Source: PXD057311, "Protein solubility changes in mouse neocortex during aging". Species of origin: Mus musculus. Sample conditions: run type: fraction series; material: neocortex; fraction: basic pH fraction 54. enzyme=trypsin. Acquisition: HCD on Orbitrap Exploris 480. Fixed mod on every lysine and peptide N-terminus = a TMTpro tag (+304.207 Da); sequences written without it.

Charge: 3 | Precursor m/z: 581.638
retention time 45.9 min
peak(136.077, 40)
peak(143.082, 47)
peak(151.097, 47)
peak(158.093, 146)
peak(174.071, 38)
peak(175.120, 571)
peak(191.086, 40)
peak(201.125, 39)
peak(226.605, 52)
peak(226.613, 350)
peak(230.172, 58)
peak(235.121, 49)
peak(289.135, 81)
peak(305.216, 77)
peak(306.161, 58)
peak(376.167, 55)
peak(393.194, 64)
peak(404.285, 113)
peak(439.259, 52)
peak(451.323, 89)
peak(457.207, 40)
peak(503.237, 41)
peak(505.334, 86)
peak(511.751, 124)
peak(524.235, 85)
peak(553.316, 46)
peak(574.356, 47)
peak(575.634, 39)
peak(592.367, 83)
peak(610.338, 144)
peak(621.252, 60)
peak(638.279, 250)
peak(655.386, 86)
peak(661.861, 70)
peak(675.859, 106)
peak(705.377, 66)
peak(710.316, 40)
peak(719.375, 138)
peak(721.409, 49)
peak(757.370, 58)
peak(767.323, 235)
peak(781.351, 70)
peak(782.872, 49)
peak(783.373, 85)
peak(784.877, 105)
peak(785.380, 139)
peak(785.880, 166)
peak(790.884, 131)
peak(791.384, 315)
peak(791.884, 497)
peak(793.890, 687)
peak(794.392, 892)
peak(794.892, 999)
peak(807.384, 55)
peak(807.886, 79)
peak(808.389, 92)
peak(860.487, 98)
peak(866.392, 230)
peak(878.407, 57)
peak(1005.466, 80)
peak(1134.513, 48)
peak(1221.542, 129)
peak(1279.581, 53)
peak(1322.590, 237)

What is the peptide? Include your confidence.
* VTSERVENMSMR | 99%

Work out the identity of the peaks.
y1-NH3 = 158.093, y1 = 175.120, y2-NH3 = 289.135, cleaved tag = 305.216, y2 = 306.161, y3-NH3 = 376.167, y3 = 393.194, b1 = 404.285, b5^2+ = 439.259, y8-NH3^2+ = 503.237, b2 = 505.334, y8^2+ = 511.751, y4 = 524.235, b7^2+ = 553.316, b3-H2O = 574.356, p-H2O^3+ = 575.634, b3 = 592.367, b8^2+ = 610.338, y5-NH3 = 621.252, y5 = 638.279, b9^2+ = 675.859, b10^2+ = 719.375, b4 = 721.409, y6 = 767.323, b5-NH3 = 860.487, y7 = 866.392, y8-NH3 = 1005.466, y9-NH3 = 1134.513, y10-NH3 = 1221.542, y11-NH3 = 1322.590

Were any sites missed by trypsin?
1 left uncut: after R5.

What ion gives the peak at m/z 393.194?
For m/z 393.194, the assignment is y3: the last 3 residues (SMR), charge 1+.

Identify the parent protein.
Transient receptor potential cation channel subfamily M member 1 (Trpm1, Q2TV84), residues 1229 to 1240 (shared; other genes: 1).